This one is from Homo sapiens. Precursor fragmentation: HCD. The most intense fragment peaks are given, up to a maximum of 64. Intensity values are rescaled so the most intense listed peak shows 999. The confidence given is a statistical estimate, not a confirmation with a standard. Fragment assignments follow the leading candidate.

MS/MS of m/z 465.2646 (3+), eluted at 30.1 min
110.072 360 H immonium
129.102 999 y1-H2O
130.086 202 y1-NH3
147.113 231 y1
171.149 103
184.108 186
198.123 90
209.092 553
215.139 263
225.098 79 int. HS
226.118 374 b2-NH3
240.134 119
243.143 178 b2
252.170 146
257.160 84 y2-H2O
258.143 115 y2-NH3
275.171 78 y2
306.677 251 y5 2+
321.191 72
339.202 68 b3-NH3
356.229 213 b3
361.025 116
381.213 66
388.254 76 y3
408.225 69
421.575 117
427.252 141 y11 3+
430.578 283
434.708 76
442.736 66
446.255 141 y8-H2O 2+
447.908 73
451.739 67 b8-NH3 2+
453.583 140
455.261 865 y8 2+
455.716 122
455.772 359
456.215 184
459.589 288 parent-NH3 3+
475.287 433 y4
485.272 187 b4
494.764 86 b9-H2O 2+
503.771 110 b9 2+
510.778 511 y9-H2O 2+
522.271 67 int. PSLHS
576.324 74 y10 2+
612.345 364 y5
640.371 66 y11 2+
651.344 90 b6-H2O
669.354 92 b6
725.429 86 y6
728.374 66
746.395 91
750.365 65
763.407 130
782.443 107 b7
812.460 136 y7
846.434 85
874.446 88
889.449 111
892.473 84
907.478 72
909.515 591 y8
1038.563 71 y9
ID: NKIEPSLHSLQK
Assignment confidence: 99%
Modifications: none; Cleavages seen: 11 of 11; Source protein: Protein-lysine methyltransferase METTL21C (METTL21C, Q5VZV1); Protein positions: 46-57; Species: Homo sapiens; Precursor neutral mass: 1392.772 Da